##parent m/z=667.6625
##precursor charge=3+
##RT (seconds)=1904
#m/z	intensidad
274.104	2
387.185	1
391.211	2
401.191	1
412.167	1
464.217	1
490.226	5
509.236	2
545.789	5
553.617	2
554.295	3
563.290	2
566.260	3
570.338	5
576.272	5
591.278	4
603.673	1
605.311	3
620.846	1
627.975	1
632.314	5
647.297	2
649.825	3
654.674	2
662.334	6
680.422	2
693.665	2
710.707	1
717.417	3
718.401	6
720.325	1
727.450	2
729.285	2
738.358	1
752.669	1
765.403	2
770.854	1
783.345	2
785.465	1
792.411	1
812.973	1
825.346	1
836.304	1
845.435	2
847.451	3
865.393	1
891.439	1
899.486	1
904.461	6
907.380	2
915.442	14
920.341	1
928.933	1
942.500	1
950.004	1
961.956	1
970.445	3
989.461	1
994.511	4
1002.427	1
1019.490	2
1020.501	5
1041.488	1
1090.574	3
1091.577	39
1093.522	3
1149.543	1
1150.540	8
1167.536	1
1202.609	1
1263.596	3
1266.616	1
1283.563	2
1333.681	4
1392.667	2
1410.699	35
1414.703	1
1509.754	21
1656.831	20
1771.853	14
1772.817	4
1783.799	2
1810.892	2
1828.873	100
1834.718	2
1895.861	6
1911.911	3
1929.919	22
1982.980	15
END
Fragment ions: {"605.311": "y5", "718.401": "y6 +L", "904.461": "y8 +AD", "1019.490": "y9 +D", "1150.540": "y10 +M", "632.314": "y11²⁺ +L", "1410.699": "y12 +F", "1509.754": "y13 +V", "1656.831": "y14 +F", "1771.853": "y15 +D", "1828.873": "y16 +G", "1929.919": "y17 +T", "591.278": "b6", "738.358": "b7 +F", "1283.563": "b12", "1392.667": "y12-H2O", "1911.911": "y17-H2O", "720.325": "b7-H2O", "274.104": "int. TGD", "387.185": "int. ADLS"}
Rank 1: ATGDFVFLMDADLSHHPK 0.99
Mods: none
Elemental formula: C90H133N23O27S
Mass error: +9.7 ppm
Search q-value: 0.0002
Residues whose order the peaks leave open: A11-D12, S14-K18

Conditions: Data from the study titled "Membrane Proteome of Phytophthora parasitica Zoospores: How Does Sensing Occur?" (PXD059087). The origin of the sample is Phytophthora nicotianae. The sample: material: zoospore flagella membrane fraction; time: zoospore stage; medium: V8 liquid medium, then 2% water agar for 7 days, zoospores released in water; extract: membrane-enriched (Mem-PER), SDS-PAGE gel band in-gel tryptic digest. The protein sample was treated with trypsin for digestion. Analysis was carried out on timsTOF Pro.